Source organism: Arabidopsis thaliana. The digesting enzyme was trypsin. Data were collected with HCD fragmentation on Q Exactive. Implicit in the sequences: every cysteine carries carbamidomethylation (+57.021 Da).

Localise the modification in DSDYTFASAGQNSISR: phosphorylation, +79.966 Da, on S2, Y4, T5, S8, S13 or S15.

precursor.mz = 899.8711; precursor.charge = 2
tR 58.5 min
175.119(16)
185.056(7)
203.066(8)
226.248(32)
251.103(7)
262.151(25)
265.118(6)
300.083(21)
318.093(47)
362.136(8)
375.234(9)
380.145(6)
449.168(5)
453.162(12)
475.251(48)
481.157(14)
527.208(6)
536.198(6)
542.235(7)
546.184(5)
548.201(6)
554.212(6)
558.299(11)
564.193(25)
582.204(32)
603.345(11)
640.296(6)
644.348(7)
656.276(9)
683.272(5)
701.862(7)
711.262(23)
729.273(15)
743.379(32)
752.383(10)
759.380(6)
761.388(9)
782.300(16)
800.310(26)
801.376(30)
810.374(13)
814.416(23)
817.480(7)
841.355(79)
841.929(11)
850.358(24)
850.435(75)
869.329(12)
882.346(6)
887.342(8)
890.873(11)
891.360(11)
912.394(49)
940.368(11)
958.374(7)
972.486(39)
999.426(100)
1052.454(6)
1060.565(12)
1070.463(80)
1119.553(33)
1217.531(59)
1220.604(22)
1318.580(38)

Modification site S13, peptide DSDYTFASAGQNS[Phospho]ISR. Ion(s) y2+ at 262.151 and y3+ at 375.234: match for S13, no match for S15. Ion(s) y5+ at 656.276, y7+ at 841.355 and y8+ at 912.394: match for S13, no match for S8. y7+ at 841.355, y9+ at 999.426 and y10+ at 1070.463: consistent with S13, not with T5.

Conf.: 98%
Peaks accounted for: y1+ = 175.12 | y2+ = 262.15 | y3+ = 375.23 | y4+ = 542.24 | y5+ = 656.28 | y7+ = 841.36 | y8+ = 912.39 | y9+ = 999.43 | y10+ = 1070.46 | y11+ = 1217.53 | y12+ = 1318.58 | b2+ = 203.07 | b3+ = 318.09 | b4+ = 481.16 | b5+ = 582.20 | b6+ = 729.27 | b7+ = 800.31 | b8+ = 887.34 | b9+ = 958.37 | y5-H3PO4+ = 558.30 | y7-H3PO4+ = 743.38 | y8-H3PO4+ = 814.42 | y10-H3PO4+ = 972.49 | y10-H2O+ = 1052.45 | y11-H3PO4+ = 1119.55 | y12-H3PO4+ = 1220.60 | b2-H2O+ = 185.06 | b3-H2O+ = 300.08 | b5-H2O+ = 564.19 | b6-H2O+ = 711.26 | b7-H2O+ = 782.30 | b8-H2O+ = 869.33 | b9-H2O+ = 940.37 | a4+ = 453.16 | a5+ = 554.21 | parent-NH3++ = 891.36 | int. YT = 265.12 | int. DYT-H2O = 362.14 | int. DYT = 380.15